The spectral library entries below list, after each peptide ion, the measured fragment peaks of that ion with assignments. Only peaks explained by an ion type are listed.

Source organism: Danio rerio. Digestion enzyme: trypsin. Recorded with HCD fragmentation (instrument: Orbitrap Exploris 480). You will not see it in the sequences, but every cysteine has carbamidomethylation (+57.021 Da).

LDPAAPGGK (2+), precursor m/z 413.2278
MZ = 129.102 | h = 1000 | ann = y1-H2O
MZ = 130.086 | h = 132 | ann = y1-NH3
MZ = 147.113 | h = 143 | ann = y1
MZ = 201.123 | h = 163 | ann = a2
MZ = 229.118 | h = 102 | ann = b2
MZ = 299.172 | h = 686 | ann = y7^2
MZ = 326.171 | h = 54 | ann = b3
MZ = 358.209 | h = 451 | ann = y4
MZ = 404.715 | h = 53 | ann = precursor-NH3^2
MZ = 500.285 | h = 234 | ann = y6
MZ = 597.336 | h = 338 | ann = y7
ID confidence: 95%

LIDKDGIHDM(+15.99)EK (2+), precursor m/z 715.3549
MZ = 129.102 | h = 406 | ann = y1-H2O
MZ = 130.087 | h = 41 | ann = y1-NH3
MZ = 147.113 | h = 118 | ann = y1
MZ = 199.181 | h = 1000 | ann = a2
MZ = 227.176 | h = 211 | ann = b2
MZ = 244.130 | h = 313 | ann = int. DK
MZ = 258.144 | h = 67 | ann = y2-H2O
MZ = 276.156 | h = 73 | ann = y2
MZ = 342.203 | h = 133 | ann = b3
MZ = 359.194 | h = 52 | ann = y3-CH4SO
MZ = 423.193 | h = 246 | ann = y3
MZ = 474.220 | h = 95 | ann = y4-CH4SO
MZ = 504.258 | h = 71 | ann = b9^2
MZ = 512.758 | h = 103 | ann = y9-CH4SO^2
MZ = 535.753 | h = 42 | ann = y9-H2O^2
MZ = 538.220 | h = 256 | ann = y4
MZ = 544.757 | h = 302 | ann = y9^2
MZ = 567.315 | h = 69 | ann = b5-H2O
MZ = 570.270 | h = 225 | ann = y10-CH4SO^2
MZ = 585.327 | h = 197 | ann = b5
MZ = 593.267 | h = 112 | ann = y10-H2O^2
MZ = 593.761 | h = 62 | ann = y10-NH3^2
MZ = 602.271 | h = 544 | ann = y10^2
MZ = 611.280 | h = 191 | ann = y5-CH4SO
MZ = 626.814 | h = 164 | ann = y11-CH4SO^2
MZ = 649.810 | h = 57 | ann = y11-H2O^2
MZ = 657.262 | h = 58 | ann = y5-H2O
MZ = 658.813 | h = 288 | ann = y11^2
MZ = 675.277 | h = 393 | ann = y5
MZ = 683.355 | h = 745 | ann = precursor-CH4SO^2
MZ = 706.349 | h = 194 | ann = precursor-H2O^2
MZ = 727.432 | h = 77 | ann = a7
MZ = 755.433 | h = 95 | ann = b7
MZ = 788.365 | h = 59 | ann = y6
MZ = 845.384 | h = 427 | ann = y7
MZ = 892.492 | h = 113 | ann = b8
MZ = 896.412 | h = 345 | ann = y8-CH4SO
MZ = 942.396 | h = 73 | ann = y8-H2O
MZ = 960.411 | h = 518 | ann = y8
MZ = 1007.515 | h = 138 | ann = b9
MZ = 1024.506 | h = 148 | ann = y9-CH4SO
MZ = 1088.508 | h = 181 | ann = y9
MZ = 1139.535 | h = 491 | ann = y10-CH4SO
MZ = 1185.522 | h = 112 | ann = y10-H2O
MZ = 1203.533 | h = 569 | ann = y10
MZ = 1316.614 | h = 37 | ann = y11
ID confidence: 99%

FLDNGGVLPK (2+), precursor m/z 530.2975
MZ = 120.081 | h = 1000 | ann = imm(F)
MZ = 129.102 | h = 85 | ann = y1-H2O
MZ = 130.086 | h = 30 | ann = y1-NH3
MZ = 147.113 | h = 75 | ann = y1
MZ = 185.165 | h = 123 | ann = int. VL-CO
MZ = 201.124 | h = 151 | ann = int. LD-CO
MZ = 213.160 | h = 166 | ann = int. VL
MZ = 226.155 | h = 53 | ann = y2-H2O
MZ = 229.094 | h = 23 | ann = int. NGG
MZ = 229.119 | h = 114 | ann = int. LD
MZ = 233.165 | h = 565 | ann = a2
MZ = 244.166 | h = 395 | ann = y2
MZ = 261.160 | h = 92 | ann = b2
MZ = 344.121 | h = 41 | ann = int. DNGG
MZ = 357.251 | h = 125 | ann = y3
MZ = 376.187 | h = 33 | ann = b3
MZ = 513.338 | h = 23 | ann = y5
MZ = 570.364 | h = 69 | ann = y6
MZ = 684.406 | h = 130 | ann = y7
MZ = 686.316 | h = 22 | ann = b7-NH3
MZ = 781.413 | h = 29 | ann = y8-H2O
MZ = 782.402 | h = 70 | ann = y8-NH3
MZ = 799.432 | h = 538 | ann = y8
MZ = 912.514 | h = 106 | ann = y9
ID confidence: 99%

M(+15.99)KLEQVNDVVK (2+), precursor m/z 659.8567
MZ = 129.102 | h = 587 | ann = y1-H2O
MZ = 130.086 | h = 205 | ann = y1-NH3
MZ = 147.113 | h = 438 | ann = y1
MZ = 212.140 | h = 407 | ann = b2-CH4SO
MZ = 230.078 | h = 54 | ann = int. ND
MZ = 246.182 | h = 291 | ann = y2
MZ = 259.111 | h = 60 | ann = b2-NH3
MZ = 276.138 | h = 448 | ann = b2
MZ = 325.225 | h = 133 | ann = b3-CH4SO
MZ = 329.145 | h = 76 | ann = int. VND
MZ = 345.251 | h = 132 | ann = y3
MZ = 389.222 | h = 334 | ann = b3
MZ = 428.216 | h = 56 | ann = int. VNDV
MZ = 460.279 | h = 83 | ann = y4
MZ = 487.735 | h = 214 | ann = b8^2
MZ = 518.266 | h = 103 | ann = b4
MZ = 574.319 | h = 222 | ann = y5
MZ = 586.343 | h = 149 | ann = y10^2
MZ = 627.857 | h = 480 | ann = precursor-CH4SO^2
MZ = 646.326 | h = 78 | ann = b5
MZ = 650.857 | h = 56 | ann = precursor-H2O^2
MZ = 651.344 | h = 71 | ann = precursor-NH3^2
MZ = 673.390 | h = 224 | ann = y6
MZ = 745.392 | h = 89 | ann = b6
MZ = 784.415 | h = 129 | ann = y7-NH3
MZ = 801.447 | h = 280 | ann = y7
MZ = 930.490 | h = 812 | ann = y8
MZ = 974.464 | h = 250 | ann = b8
MZ = 1043.575 | h = 1000 | ann = y9
MZ = 1073.533 | h = 195 | ann = b9
MZ = 1108.601 | h = 75 | ann = b10-CH4SO
MZ = 1171.679 | h = 77 | ann = y10
MZ = 1172.609 | h = 92 | ann = b10
ID confidence: 99%

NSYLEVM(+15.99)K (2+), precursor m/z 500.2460
MZ = 129.102 | h = 1000 | ann = y1-H2O
MZ = 130.087 | h = 153 | ann = y1-NH3
MZ = 136.076 | h = 648 | ann = imm(Y)
MZ = 147.113 | h = 286 | ann = y1
MZ = 174.088 | h = 460 | ann = a2
MZ = 184.073 | h = 104 | ann = b2-H2O
MZ = 202.083 | h = 360 | ann = b2
MZ = 230.150 | h = 288 | ann = y2-CH4SO
MZ = 294.149 | h = 422 | ann = y2
MZ = 347.138 | h = 112 | ann = b3-H2O
MZ = 365.146 | h = 164 | ann = b3
MZ = 393.217 | h = 305 | ann = y3
MZ = 458.261 | h = 193 | ann = y4-CH4SO
MZ = 504.247 | h = 122 | ann = y4-H2O
MZ = 522.260 | h = 405 | ann = y4
MZ = 571.347 | h = 406 | ann = y5-CH4SO
MZ = 635.344 | h = 691 | ann = y5
MZ = 734.413 | h = 319 | ann = y6-CH4SO
MZ = 798.407 | h = 297 | ann = y6
MZ = 821.442 | h = 105 | ann = y7-CH4SO
ID confidence: 99%

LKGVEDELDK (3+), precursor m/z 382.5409
MZ = 129.102 | h = 1000 | ann = y1-H2O
MZ = 130.086 | h = 240 | ann = y1-NH3
MZ = 147.113 | h = 457 | ann = y1
MZ = 242.187 | h = 88 | ann = b2
MZ = 262.140 | h = 460 | ann = y2
MZ = 375.226 | h = 318 | ann = y3
MZ = 486.252 | h = 223 | ann = y4-H2O
MZ = 504.268 | h = 149 | ann = y4
MZ = 507.760 | h = 61 | ann = y9-H2O^2
MZ = 516.768 | h = 69 | ann = y9^2
MZ = 619.294 | h = 196 | ann = y5
MZ = 642.346 | h = 76 | ann = b6
MZ = 730.330 | h = 92 | ann = y6-H2O
ID confidence: 99%